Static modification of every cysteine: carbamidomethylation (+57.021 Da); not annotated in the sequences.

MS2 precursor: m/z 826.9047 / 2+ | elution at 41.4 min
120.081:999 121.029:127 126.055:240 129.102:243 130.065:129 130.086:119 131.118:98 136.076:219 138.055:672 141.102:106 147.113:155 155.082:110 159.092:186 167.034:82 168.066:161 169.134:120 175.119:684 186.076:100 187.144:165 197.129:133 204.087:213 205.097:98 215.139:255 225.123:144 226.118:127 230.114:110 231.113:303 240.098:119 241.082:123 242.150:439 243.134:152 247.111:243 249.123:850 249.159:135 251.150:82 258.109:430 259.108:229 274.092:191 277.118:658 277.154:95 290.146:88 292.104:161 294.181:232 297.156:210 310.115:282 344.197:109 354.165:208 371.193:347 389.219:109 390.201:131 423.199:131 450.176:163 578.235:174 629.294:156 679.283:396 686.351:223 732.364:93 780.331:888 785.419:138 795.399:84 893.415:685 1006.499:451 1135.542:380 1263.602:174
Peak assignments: 175.12 y1, 290.15 y2, 450.18 y3, 578.24 y4, 679.28 y5, 780.33 y6, 893.42 y7, 1006.50 y8, 1135.54 y9, 1263.60 y10, 277.12 b2, 390.20 b3, 259.11 b2-H2O, 629.29 b5-H2O, 249.12 a2, 187.14 LT-CO internal, 197.13 LT-H2O internal, 215.14 LT internal, 225.12 EL-H2O internal, 230.11 TQ internal, 240.10 QE-H2O internal, 242.15 LQ internal, 243.13 EL internal, 258.11 QE internal, 371.19 LQE internal, 389.22 FLQ internal, 120.08 imm(F)
Potential peptides:
* EFLQELLTTQCDR | near certain
Modifications: only the fixed ones; Mass error: +4.4 ppm; Explained intensity: 60%; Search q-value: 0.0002; Precursor neutral mass: 1651.795 Da

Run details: Conditions of this sample: organism: Vibrio anguillarum. The digest was prepared with trypsin. Peptides were fragmented with HCD and the spectra were recorded on Q Exactive.